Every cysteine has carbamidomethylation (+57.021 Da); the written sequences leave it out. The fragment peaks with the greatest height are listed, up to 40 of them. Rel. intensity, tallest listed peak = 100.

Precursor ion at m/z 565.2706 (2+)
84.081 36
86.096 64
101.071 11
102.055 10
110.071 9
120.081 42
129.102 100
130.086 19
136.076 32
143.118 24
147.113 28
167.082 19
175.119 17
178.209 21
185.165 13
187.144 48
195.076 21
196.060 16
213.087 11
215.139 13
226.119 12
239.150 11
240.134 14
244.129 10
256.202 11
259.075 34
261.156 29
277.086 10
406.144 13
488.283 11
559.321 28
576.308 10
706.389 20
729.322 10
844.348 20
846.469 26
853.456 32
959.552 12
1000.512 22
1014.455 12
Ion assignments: immonium K-NH3 (84.081) | immonium L/I (86.096) | a1 (102.055) | immonium F (120.081) | y1-H2O (129.102) | y1-NH3 (130.086) | y1 (147.113) | b2-CH4SO (213.087) | y2-NH3 (244.129) | b2-H2O (259.075) | y2 (261.156) | b2 (277.086) | b3-H2O (406.144) | y4 (488.283) | y5 (559.321) | y6 (706.389) | y7 (853.456)
Peptide call: EM(ox)FFANINK
Match confidence: high
Modifications: oxidation on M2
Molecular formula: C51H76N12O15S
Mass error: -0.6 ppm
Matched intensity: 55%
Residues the ladder does not order: E1-M2, N6-I7

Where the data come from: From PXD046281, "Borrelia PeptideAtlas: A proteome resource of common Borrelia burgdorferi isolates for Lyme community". The sample originates from Borreliella burgdorferi. The sample: run type: fraction series; strain: B31-5A4; extract: total proteome, high pH reversed-phase fractionation; fraction: fraction 5.